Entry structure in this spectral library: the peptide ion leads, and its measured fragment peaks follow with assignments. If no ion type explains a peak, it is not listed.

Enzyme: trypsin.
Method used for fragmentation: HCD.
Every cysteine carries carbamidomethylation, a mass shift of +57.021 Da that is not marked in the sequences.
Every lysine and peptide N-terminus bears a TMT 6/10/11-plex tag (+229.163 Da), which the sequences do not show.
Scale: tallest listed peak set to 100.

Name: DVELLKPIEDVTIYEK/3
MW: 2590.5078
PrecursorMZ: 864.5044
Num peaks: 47
136.075 6 Imm-Y
183.148 17 int. PI-CO
201.122 3 int. VT
211.143 12 int. PI
229.117 3 int. VE
230.169 100 cleaved tag
340.185 8 int. PIE
345.195 30 b1
376.273 35 y1
416.268 9 a2
444.263 13 b2
455.211 11 int. PIED
471.346 3 int. LK
505.315 20 y2
545.309 7 a3
554.279 4 int. PIEDV
573.304 44 b3
578.867 53 b6²⁺
584.429 3 int. LLK
627.393 4 b7²⁺
655.325 4 int. PIEDVT
658.393 8 a4
668.377 44 y3
683.935 10 b8²⁺
686.387 42 b4
713.471 4 int. ELLK
748.455 11 b9²⁺
771.476 5 a5
781.460 19 y4
799.470 32 b5
805.968 59 b10²⁺
855.499 12 b11²⁺
858.834 4 p-NH3³⁺
882.507 23 y5
897.020 18 y11²⁺
906.025 16 b12²⁺
953.562 6 y12²⁺
962.567 4 b13²⁺
981.575 21 y6
1010.103 3 y13²⁺
1096.598 10 y7
1128.733 3 a6
1156.727 12 b6
1225.642 10 y8
1417.767 3 y10-H2O
1435.777 31 y10
1610.926 3 b10
How sure: 99%

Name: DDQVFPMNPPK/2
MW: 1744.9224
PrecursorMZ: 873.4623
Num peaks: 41
120.080 10 Imm-F
201.104 4 int. PM-CO
229.099 5 int. PM
230.169 65 cleaved tag
244.091 3 int. DQ
245.127 2 int. FP
343.141 13 int. PMN
345.195 15 b1
358.263 3 y1-H2O
359.247 2 y1-NH3
376.273 82 y1
440.194 2 int. PMNP
442.211 2 b2-H2O
460.221 67 b2
473.325 41 y2
490.208 3 int. FPMN
552.367 9 y3-H2O
560.284 18 a3
570.377 100 y3
588.278 90 b3
659.351 41 a4
667.393 6 y4-NH3
669.335 3 b4-H2O
684.419 15 y4
687.345 79 b4
806.418 26 a5
815.457 4 y5
816.402 3 b5-H2O
817.387 2 b5-NH3
834.413 71 b5
864.948 2 p-NH3²⁺
895.482 2 y6-NH3
912.509 26 y6
931.464 8 b6
1034.509 6 a7
1042.551 3 y7-NH3
1059.578 7 y7
1062.504 11 b7
1148.551 5 a8
1159.521 2 b8-NH3
1176.546 18 b8
How sure: 99%

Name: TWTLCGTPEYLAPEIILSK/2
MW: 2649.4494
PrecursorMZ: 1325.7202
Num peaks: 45
136.075 5 Imm-Y
199.107 5 int. TP
227.101 31 int. PE
230.169 76 cleaved tag
298.138 5 int. APE
303.221 10 a1
331.216 26 b1
340.185 15 int. PEI
376.273 51 y1
390.163 14 int. PEY
411.221 5 int. LAPE
453.268 9 int. PEII
463.305 37 y2
489.299 9 a2
499.283 5 b2-H2O
503.248 6 int. PEYL
517.294 23 b2
574.280 8 int. PEYLA
576.387 34 y3
590.346 5 a3
600.330 7 b3-H2O
618.340 43 b3
689.470 22 y4
713.416 6 b4-H2O
731.423 35 b4
802.555 12 y5
863.459 15 a5
891.452 25 b5
948.473 32 b6
1010.645 5 y7-H2O
1021.525 27 a7
1028.653 100 y7
1031.515 6 b7-H2O
1049.521 51 b7
1099.687 31 y8
1212.771 7 y9
1247.623 4 a9
1275.611 18 b9
1375.837 4 y10
1410.687 6 a10
1438.678 12 b10
1551.758 16 b11
1601.917 18 y12
1622.793 12 b12
1760.004 4 y14
How sure: 99%

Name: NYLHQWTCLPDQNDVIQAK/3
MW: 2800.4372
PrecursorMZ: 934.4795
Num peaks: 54
110.070 55 Imm-H
133.042 7 Imm-C(cam)
159.091 13 Imm-W
185.091 4 int. PD-CO
213.086 12 int. PD
230.076 3 int. ND
230.169 41 cleaved tag
244.092 3 int. DQ
262.084 4 int. TC
266.123 10 int. HQ
270.122 4 int. WT-H2O
288.132 2 int. WT
316.216 2 a1
329.143 4 int. NDV
341.143 11 int. PDQ
344.211 19 b1
358.133 6 int. DQN
376.273 30 y1
379.211 28 b4²⁺
443.240 53 b5²⁺
447.310 35 y2
455.186 5 int. PDQN
473.161 3 int. DQND
479.278 17 a2
507.273 59 b2
536.278 9 b6²⁺
557.358 4 y3-H2O
558.340 13 y3-NH3
570.211 21 int. PDQND
575.367 35 y3
577.797 15 b7-H2O²⁺
586.802 12 b7²⁺
592.361 14 a3
620.356 100 b3
657.812 3 b8-H2O²⁺
666.816 6 b8²⁺
669.280 3 int. PDQNDV
688.450 34 y4
729.419 22 a4
757.413 66 b4
787.518 13 y5
857.477 8 a5
885.470 31 b5
902.544 7 y6
1016.588 5 y7
1043.554 4 a6
1071.551 5 b6
1127.623 4 y8-NH3
1144.646 3 y8
1154.585 4 b7-H2O
1172.596 3 b7
1304.631 3 a8
1332.619 4 b8
1356.722 8 y10
How sure: 99%